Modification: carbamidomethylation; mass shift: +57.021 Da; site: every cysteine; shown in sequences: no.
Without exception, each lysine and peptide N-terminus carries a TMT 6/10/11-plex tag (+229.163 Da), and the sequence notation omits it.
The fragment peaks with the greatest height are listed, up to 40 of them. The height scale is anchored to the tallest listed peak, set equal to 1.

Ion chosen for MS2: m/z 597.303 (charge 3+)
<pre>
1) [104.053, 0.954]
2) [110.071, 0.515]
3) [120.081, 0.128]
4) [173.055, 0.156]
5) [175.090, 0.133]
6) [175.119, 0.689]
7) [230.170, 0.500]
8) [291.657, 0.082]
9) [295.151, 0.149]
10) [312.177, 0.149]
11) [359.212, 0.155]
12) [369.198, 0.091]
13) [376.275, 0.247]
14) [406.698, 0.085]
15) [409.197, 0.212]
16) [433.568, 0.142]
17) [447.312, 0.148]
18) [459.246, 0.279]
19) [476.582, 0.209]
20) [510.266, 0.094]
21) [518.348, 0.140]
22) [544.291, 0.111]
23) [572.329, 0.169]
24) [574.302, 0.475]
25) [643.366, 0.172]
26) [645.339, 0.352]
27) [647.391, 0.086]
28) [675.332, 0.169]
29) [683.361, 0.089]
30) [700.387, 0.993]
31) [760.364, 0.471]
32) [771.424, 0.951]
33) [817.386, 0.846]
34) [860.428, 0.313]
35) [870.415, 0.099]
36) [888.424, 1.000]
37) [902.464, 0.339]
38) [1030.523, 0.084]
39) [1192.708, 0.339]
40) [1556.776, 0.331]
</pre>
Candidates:
1) ETNADGAMAGAIFHR (confidence 99%)
Modifications: only the fixed ones
Chemical formula: C73[13C]4H121N22[15N]O24S
Calculated mass: 1788.8780 Da
Matched intensity: 79%
Bond coverage: 13 of 14
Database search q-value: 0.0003
Source protein: Glutamine amidotransferase domain-containing protein (NEMVEDRAFT_v1g235787, A7SPR8)
Position in protein: 510-524
Order taken from the database: T2-N3
Explained peaks: 104.053 is imm(M) | 110.071 is imm(H) | 120.081 is imm(F) | 173.055 is int DG | 175.119 is y1 | 230.170 is whole tag | 295.151 is y2-NH3 | 312.177 is y2 | 359.212 is b1 | 459.246 is y3 | 572.329 is y4 | 574.302 is b3 | 643.366 is y5 | 645.339 is b4 | 683.361 is y6-NH3 | 700.387 is y6 | 760.364 is b5 | 771.424 is y7 | 817.386 is b6 | 860.428 is a7 | 870.415 is b7-H2O | 888.424 is b7 | 902.464 is y8 | 1030.523 is y10

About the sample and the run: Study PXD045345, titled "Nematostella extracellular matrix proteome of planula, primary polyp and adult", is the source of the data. Material from Nematostella vectensis was analysed. Sample details: material: decellularized mesoglea (extracellular matrix). Cleaved with trypsin. MS used: Q Exactive.